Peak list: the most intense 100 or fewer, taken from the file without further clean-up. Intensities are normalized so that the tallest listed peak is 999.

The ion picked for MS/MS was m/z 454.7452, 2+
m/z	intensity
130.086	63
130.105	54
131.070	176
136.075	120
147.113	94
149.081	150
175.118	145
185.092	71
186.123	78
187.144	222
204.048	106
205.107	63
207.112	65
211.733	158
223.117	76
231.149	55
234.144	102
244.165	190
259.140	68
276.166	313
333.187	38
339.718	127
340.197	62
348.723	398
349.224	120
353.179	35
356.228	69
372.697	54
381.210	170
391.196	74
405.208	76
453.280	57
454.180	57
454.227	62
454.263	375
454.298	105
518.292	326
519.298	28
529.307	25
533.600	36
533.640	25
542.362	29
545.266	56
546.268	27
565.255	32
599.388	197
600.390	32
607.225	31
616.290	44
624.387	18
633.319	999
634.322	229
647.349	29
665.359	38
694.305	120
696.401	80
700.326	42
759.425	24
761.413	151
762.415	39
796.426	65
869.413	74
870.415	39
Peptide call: FKDLETR (0.99)
PTMs: none
Formula: C40H65N11O13
Precursor error: -0.5 ppm
Share of listed intensity explained: 38%
Protein: Kinesin-like protein KIF20B (Kif20b, Q80WE4)
Ions assigned:
ion	m/z
y1	175.12
b2-17	259.14
b2	276.17
y6-17^2	372.70
y6^2	381.21
b3	391.20
y3	405.21
y4	518.29
y4 M+1	519.30
b5-17	616.29
b5	633.32
b5 M+1	634.32
y6	761.41
y6 M+1	762.42

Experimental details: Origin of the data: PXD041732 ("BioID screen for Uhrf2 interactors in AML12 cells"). Organism: Mus musculus. Recorded for this sample: strain: AML12; material: hepatocyte cell line cells; genotype: doxycycline-inducible Uhrf2-BioID; treatment: doxycycline + MG-132; dose: doxycycline 10 ug/ml, MG-132 5 uM; medium: DMEM, 10% FBS, 1% penicillin/streptomycin, 50 uM biotin; extract: streptavidin pull-down of biotinylated proteins. For digestion, trypsin was used. The measurements were made on Q Exactive HF.